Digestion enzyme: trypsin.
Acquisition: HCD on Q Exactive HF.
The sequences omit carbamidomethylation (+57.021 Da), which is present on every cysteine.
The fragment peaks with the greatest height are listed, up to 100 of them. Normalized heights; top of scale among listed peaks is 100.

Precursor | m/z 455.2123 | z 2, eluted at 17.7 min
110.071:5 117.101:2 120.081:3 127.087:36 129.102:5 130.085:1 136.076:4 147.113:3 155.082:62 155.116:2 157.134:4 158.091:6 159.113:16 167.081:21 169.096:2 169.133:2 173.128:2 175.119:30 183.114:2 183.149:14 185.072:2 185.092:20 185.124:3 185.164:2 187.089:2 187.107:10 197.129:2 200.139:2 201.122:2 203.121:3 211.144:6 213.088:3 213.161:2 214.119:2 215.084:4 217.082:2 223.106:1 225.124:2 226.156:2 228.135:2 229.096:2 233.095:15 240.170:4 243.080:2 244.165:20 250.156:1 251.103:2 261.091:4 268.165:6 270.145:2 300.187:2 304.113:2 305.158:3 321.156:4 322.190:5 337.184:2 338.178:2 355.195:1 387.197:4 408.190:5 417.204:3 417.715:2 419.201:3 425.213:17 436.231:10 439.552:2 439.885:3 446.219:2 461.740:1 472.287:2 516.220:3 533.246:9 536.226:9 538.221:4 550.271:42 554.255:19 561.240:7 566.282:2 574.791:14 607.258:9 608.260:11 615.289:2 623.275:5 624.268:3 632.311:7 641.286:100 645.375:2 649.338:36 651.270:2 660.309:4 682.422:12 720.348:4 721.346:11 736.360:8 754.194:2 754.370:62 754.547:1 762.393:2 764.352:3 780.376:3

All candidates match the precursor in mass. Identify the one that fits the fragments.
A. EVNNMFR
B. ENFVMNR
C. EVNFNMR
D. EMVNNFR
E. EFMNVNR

D; EMVNNFR.

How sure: 0.90
Fragment assignments: 175.119: y1, 322.190: y2, 436.231: y3, 550.271: y4, 649.338: y5, 780.376: y6, 261.091: b2, 158.091: y1-NH3, 305.158: y2-NH3, 419.201: y3-NH3, 533.246: y4-NH3, 632.311: y5-NH3, 243.080: b2-H2O, 233.095: a2, 446.219: prec-H2O++, 120.081: immonium F